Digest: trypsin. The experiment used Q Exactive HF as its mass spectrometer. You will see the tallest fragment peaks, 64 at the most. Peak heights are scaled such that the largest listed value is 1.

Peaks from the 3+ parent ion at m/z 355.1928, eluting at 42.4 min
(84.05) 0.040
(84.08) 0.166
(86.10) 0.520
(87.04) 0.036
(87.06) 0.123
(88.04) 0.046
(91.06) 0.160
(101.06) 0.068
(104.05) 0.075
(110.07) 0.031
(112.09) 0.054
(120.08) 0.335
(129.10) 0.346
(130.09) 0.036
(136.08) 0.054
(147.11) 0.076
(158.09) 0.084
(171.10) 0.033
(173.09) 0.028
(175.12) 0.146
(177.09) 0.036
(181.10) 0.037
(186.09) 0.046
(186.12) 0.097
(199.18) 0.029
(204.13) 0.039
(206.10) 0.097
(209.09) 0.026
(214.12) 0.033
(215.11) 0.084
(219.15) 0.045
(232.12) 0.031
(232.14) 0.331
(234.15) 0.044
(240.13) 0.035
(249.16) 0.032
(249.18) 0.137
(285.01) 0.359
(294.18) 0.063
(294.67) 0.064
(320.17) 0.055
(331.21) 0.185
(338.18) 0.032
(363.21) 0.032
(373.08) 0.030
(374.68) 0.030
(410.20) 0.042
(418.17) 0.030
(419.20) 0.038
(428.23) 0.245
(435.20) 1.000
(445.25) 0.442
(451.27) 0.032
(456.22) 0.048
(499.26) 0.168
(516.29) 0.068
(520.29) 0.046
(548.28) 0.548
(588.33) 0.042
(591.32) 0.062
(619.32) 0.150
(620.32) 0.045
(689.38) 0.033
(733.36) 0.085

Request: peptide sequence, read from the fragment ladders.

The precursor ion at m/z 355.1928 carries charge 3+, so its neutral mass is 1062.557 Da.

y ions read from the C-terminal end; the starting point is water plus a proton (19.018):
y1 175.12: +156.10 = R
y2 232.14: +57.02 = G
y3 331.21: +99.07 = V
y4 445.25: +114.04 = N
y5 516.29: +71.04 = A
How far from the last y ion to MH+? 547.27 = an unassigned stretch

b ladder (N-terminus first), start = proton (1.007):
b2 320.17: +319.16 = a gap, perhaps R + Y
b3 435.20: +115.03 = D
b4 548.28: +113.08 = L/I
b5 619.32: +71.04 = A
b6 733.36: +114.04 = N
From the end of the b ladder to the whole peptide (MH+, less water): 312.19 = maybe R + R

Putting the steps together: [319.16 Da]DLANVGR. This is not a full sequence. I and L are not distinguished.

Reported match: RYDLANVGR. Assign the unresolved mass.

Gap 319.16 -> RY (319.164)
Calculated mass 1062.557 Da; observed 1062.557 Da.

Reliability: 99%
Assignments: 86.10 [L/I immonium], 87.06 [N immonium], 88.04 [D immonium], 112.09 [R-NH3 immonium], 136.08 [Y immonium], 158.09 [y1-NH3], 175.12 [y1], 186.09 [internal AN], 186.12 [internal NV-CO], 214.12 [internal NV], 215.11 [y2-NH3], 232.14 [y2], 320.17 [b2], 331.21 [y3], 418.17 [b3-NH3], 428.23 [y4-NH3], 435.20 [b3], 445.25 [y4], 499.26 [y5-NH3], 516.29 [y5], 520.29 [a4], 548.28 [b4], 591.32 [a5], 619.32 [b5], 733.36 [b6]